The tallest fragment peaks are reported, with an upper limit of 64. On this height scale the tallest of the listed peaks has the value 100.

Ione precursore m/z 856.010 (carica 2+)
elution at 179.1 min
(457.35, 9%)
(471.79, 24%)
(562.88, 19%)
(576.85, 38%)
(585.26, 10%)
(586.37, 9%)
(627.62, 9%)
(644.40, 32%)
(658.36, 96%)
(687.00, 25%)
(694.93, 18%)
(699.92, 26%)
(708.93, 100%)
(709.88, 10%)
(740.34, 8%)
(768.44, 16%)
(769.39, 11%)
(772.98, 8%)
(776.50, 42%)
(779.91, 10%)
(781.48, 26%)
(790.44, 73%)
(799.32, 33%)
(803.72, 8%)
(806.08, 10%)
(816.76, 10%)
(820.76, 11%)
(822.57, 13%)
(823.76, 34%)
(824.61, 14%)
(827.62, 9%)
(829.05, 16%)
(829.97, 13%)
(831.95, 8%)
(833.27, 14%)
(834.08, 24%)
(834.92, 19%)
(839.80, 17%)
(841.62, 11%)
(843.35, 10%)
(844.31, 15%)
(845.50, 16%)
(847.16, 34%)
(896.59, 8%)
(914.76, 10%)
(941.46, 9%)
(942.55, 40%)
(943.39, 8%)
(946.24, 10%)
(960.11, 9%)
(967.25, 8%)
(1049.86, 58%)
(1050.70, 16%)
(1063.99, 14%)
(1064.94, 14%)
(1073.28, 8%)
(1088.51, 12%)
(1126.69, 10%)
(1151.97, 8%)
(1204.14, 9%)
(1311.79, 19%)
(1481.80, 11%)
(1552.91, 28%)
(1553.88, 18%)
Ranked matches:
#1 (tmt)-GLGQK(tmt)PLYTYL: 99%
Modifications: a TMT 6/10/11-plex tag on the N-terminus and a TMT 6/10/11-plex tag on K5
From protein: Glucokinase regulatory protein (Gckr, Q07071)
Position in protein: 127-137
Taxon: Rattus norvegicus
Specificity: one end was not made by the enzyme
Interpreted peaks:
(457.35, 9%) "b3"
(471.79, 24%) "unassigned"
(562.88, 19%) "unassigned"
(576.85, 38%) "b7^2"
(585.26, 10%) "b4"
(586.37, 9%) "unassigned"
(627.62, 9%) "unassigned"
(644.40, 32%) "unassigned"
(658.36, 96%) "b8^2"
(687.00, 25%) "unassigned"
(694.93, 18%) "unassigned"
(699.92, 26%) "unassigned"
(708.93, 100%) "b9^2"
(709.88, 10%) "unassigned"
(740.34, 8%) "unassigned"
(768.44, 16%) "unassigned"
(769.39, 11%) "unassigned"
(772.98, 8%) "unassigned"
(776.50, 42%) "unassigned"
(779.91, 10%) "unassigned"
(781.48, 26%) "unassigned"
(790.44, 73%) "b10^2"
(799.32, 33%) "unassigned"
(803.72, 8%) "unassigned"
(806.08, 10%) "unassigned"
(816.76, 10%) "unassigned"
(820.76, 11%) "unassigned"
(822.57, 13%) "unassigned"
(823.76, 34%) "unassigned"
(824.61, 14%) "unassigned"
(827.62, 9%) "unassigned"
(829.05, 16%) "unassigned"
(829.97, 13%) "unassigned"
(831.95, 8%) "unassigned"
(833.27, 14%) "unassigned"
(834.08, 24%) "unassigned"
(834.92, 19%) "unassigned"
(839.80, 17%) "unassigned"
(841.62, 11%) "unassigned"
(843.35, 10%) "unassigned"
(844.31, 15%) "unassigned"
(845.50, 16%) "unassigned"
(847.16, 34%) "prec-18^2"
(896.59, 8%) "unassigned"
(914.76, 10%) "unassigned"
(941.46, 9%) "unassigned"
(942.55, 40%) "b5"
(943.39, 8%) "b5 isotope"
(946.24, 10%) "unassigned"
(960.11, 9%) "unassigned"
(967.25, 8%) "unassigned"
(1049.86, 58%) "unassigned"
(1050.70, 16%) "unassigned"
(1063.99, 14%) "unassigned"
(1064.94, 14%) "unassigned"
(1073.28, 8%) "unassigned"
(1088.51, 12%) "unassigned"
(1126.69, 10%) "y7"
(1151.97, 8%) "unassigned"
(1204.14, 9%) "unassigned"
(1311.79, 19%) "y9"
(1481.80, 11%) "unassigned"
(1552.91, 28%) "unassigned"
(1553.88, 18%) "unassigned"

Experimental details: The biological source of the sample is Rattus norvegicus. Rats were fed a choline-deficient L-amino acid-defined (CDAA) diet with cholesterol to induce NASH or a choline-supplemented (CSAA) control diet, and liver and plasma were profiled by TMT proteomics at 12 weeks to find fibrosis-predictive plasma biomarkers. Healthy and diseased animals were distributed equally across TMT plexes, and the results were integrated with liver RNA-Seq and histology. Recorded for this sample: strain: Han Wistar (RjHan:WI); time: 12 weeks on diet; diet: CDAA and CSAA animals mixed in one TMT plex. The enzyme used for digestion was trypsin. The spectra come from Orbitrap Fusion Lumos, and fragmentation was by CID. Fragment masses are of low resolution, good to about 0.5 m/z.